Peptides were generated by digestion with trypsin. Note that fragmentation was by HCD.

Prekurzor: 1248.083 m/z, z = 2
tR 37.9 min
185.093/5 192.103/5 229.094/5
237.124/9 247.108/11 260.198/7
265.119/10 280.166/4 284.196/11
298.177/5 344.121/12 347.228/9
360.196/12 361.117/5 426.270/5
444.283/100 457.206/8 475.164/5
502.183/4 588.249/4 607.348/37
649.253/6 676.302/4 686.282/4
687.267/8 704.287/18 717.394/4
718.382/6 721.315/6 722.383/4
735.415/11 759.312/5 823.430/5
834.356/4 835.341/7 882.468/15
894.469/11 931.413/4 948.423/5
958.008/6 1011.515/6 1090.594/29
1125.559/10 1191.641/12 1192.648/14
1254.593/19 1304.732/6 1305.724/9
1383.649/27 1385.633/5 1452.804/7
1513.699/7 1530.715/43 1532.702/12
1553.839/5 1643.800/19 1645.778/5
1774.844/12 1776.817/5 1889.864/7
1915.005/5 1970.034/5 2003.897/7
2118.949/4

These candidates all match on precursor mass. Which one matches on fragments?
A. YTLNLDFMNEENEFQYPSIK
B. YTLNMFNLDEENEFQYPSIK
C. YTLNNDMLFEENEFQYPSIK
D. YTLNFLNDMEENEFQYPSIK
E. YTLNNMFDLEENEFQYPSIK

C.

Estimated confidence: secure, 99%
Ion assignments:
ion	m/z
int. PS	185.093
int. NN	229.094
a2	237.124
b2-H2O	247.108
y2	260.198
b2	265.119
int. PSI-H2O	280.166
int. PSI	298.177
int. NND	344.121
y3	347.228
b3-H2O	360.196
int. NDM	361.117
y4-H2O	426.270
y4	444.283
int. LNND	457.206
int. NNDM	475.164
y5	607.348
b6-NH3	704.287
y6-H2O	717.394
y6-NH3	718.382
b6	721.315
y6	735.415
b7-H2O	834.356
b7-NH3	835.341
y7	882.468
b8-NH3	948.423
y8	1011.515
y9	1125.559
y10	1254.593
y11	1383.649
y12-NH3	1513.699
y12	1530.715
y13	1643.800
y14	1774.844
y15	1889.864
y16	2003.897
Apparently also in the isolation window: GIIIENSNTTFLTPVATGNQYLK, charge 2, m/z 1247.67; its peaks: b3 284.196, y6 722.383, y7 823.430, y8 894.469, y10 1090.594, y11 1191.641, y12 1304.732